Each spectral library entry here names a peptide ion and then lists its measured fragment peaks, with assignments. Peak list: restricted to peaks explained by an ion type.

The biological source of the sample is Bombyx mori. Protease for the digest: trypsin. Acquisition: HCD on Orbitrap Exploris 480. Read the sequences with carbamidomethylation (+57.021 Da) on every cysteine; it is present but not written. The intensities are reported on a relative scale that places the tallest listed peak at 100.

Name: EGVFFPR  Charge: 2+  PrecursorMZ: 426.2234
102.055 11 a1
120.081 100 imm. F
159.077 3 a2
169.061 10 b2-H2O
175.119 29 y1
187.071 13 b2
255.145 16 y2-NH3
272.172 43 y2
304.164 3 int. GVF
419.241 37 y3
566.309 53 y4
665.382 6 y5
722.400 8 y6
Confidence: 99%